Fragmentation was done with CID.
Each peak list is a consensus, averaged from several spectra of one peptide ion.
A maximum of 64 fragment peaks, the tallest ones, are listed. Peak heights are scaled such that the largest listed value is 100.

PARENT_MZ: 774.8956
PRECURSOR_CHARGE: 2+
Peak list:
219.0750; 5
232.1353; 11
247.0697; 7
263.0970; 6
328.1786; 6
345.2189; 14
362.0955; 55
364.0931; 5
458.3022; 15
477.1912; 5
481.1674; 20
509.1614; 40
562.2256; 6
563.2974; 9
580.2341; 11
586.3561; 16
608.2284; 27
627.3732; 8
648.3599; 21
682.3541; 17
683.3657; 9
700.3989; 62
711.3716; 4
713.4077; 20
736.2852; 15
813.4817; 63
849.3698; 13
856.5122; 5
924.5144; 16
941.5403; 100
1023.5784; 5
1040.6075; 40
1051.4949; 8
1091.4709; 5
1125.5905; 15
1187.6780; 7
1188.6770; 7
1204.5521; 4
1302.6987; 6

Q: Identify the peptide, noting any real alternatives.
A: DMDFVQLNQLIGR (firm, 99%)

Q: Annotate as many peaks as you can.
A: 219.08 (a2) | 232.14 (y2) | 247.07 (b2) | 263.10 (int(DF)) | 345.22 (y3) | 362.10 (b3) | 458.30 (y4) | 481.17 (a4) | 509.16 (b4) | 580.23 (a5) | 586.36 (y5) | 608.23 (b5) | 683.37 (y6-NH3) | 700.40 (y6) | 736.29 (b6) | 813.48 (y7) | 849.37 (b7) | 924.51 (y8-NH3) | 941.54 (y8) | 1023.58 (y9-NH3) | 1040.61 (y9) | 1091.47 (b9) | 1187.68 (y10) | 1188.68 (y10 iso1) | 1204.55 (b10) | 1302.70 (y11)

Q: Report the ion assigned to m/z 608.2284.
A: The ion observed at m/z 608.2284 is b5. It represents the first 5 residues (DMDFV), charge 1+.

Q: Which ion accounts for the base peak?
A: The peak at m/z 941.5403 is y8: the last 8 residues (QLNQLIGR), charge 1+.

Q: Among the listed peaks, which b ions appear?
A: b2, b3, b4, b5, b6, b7, b9 and b10.

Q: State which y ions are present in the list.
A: y2, y3, y4, y5, y6, y7, y8, y9, y10 and y11.